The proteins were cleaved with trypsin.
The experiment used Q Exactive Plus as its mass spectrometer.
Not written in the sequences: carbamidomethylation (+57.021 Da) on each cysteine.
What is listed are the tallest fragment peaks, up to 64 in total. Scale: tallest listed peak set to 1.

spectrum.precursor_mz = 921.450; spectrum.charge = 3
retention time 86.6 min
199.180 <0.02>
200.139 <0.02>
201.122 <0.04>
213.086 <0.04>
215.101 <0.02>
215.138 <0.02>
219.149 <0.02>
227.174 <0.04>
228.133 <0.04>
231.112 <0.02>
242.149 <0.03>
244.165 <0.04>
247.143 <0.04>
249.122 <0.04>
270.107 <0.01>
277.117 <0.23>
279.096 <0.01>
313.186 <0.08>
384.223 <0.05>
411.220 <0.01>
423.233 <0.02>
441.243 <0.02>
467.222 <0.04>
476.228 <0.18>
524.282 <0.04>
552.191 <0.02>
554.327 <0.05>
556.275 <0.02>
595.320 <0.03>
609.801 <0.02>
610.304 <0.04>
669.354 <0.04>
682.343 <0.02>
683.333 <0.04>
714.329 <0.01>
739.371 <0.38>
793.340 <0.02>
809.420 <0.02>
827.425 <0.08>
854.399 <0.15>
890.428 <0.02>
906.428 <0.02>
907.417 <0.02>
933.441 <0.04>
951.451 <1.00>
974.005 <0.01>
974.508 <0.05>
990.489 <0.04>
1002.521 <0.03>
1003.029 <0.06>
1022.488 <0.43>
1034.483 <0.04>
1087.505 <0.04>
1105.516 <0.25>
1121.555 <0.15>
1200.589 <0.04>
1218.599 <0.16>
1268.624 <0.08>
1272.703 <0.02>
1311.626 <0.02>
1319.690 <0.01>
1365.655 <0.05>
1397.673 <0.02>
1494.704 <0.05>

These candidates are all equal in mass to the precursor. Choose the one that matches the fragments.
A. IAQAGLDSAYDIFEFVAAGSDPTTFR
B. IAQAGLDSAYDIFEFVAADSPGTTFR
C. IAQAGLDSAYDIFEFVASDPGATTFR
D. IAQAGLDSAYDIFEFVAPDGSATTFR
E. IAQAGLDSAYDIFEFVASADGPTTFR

Answer: D
b and y ions matched: 19 for A, 19 for B, 20 for C, 23 for D and 19 for E.

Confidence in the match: 99%
Interpreted peaks: 951.451 -> y9 | 1022.488 -> y10 | 739.371 -> y7 | 1105.516 -> b11 | 277.117 -> int(FE) | 476.228 -> y9^2 | 1218.599 -> b12 | 1121.555 -> y11 | 854.399 -> y8 | 313.186 -> b3 | 1268.624 -> y12 | 827.425 -> b9 | 1494.704 -> b14 | 384.223 -> b4 | 554.327 -> b6 | 1365.655 -> b13 | 933.441 -> y9-18 | 213.086 -> int(PD) | 669.354 -> b7 | 990.489 -> b10 | 247.143 -> int(FV) | 467.222 -> y9-18^2 | 249.122 -> int(TF) | 1087.505 -> b11-18 | 1200.589 -> b12-18 | 524.282 -> y4 | 595.320 -> y5 | 242.149 -> int(AGL) | 219.149 -> int(FV-28) | 1397.673 -> y13 | 441.243 -> b5 | 423.233 -> y3 | 809.420 -> b9-18 | 231.112 -> int(TF-18) | 682.343 -> y6 | 279.096 -> int(YD) | 270.107 -> int(PDG)